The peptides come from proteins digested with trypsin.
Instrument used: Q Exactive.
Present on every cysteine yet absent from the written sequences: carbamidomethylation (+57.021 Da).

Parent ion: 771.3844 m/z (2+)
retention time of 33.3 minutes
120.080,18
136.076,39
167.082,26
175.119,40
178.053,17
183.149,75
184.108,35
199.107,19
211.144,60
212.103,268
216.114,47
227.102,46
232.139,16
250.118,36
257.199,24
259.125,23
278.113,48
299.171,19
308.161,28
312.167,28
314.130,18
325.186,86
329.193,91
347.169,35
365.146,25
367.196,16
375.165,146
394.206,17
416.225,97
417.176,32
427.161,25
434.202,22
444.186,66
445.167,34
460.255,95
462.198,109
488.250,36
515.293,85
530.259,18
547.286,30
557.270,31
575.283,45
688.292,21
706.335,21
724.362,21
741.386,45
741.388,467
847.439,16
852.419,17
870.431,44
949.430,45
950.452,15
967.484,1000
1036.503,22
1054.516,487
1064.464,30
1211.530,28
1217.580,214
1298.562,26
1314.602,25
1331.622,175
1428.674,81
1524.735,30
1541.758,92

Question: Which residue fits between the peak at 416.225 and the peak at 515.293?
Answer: Measured gap 99.068 versus residue mass 99.068: a match to valine (V).

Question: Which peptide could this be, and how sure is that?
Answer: {"LPNYSPEPEVSPGR": "99%"}

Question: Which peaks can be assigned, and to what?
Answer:
imm(Y)	136.076
y(1)	175.119
a(2)	183.149
internal PN-CO	184.108
internal PE-CO	199.107
b(2)	211.144
internal PN	212.103
internal PE	227.102
y(2)	232.139
internal NY-CO	250.118
internal NY	278.113
b(3)-NH3	308.161
y(3)-NH3	312.167
b(3)	325.186
y(3)	329.193
internal NYS	365.146
internal PNY	375.165
y(4)	416.225
a(4)	460.255
internal PNYS	462.198
b(4)	488.250
y(5)	515.293
a(5)	547.286
b(5)-H2O	557.270
b(5)	575.283
internal PNYSPE	688.292
y(7)-NH3	724.362
y(7)	741.388
y(8)-H2O	852.419
y(8)	870.431
y(9)-NH3	950.452
y(9)	967.484
y(10)-H2O	1036.503
y(10)	1054.516
y(11)	1217.580
y(12)-NH3	1314.602
y(12)	1331.622
y(13)	1428.674
prec	1541.758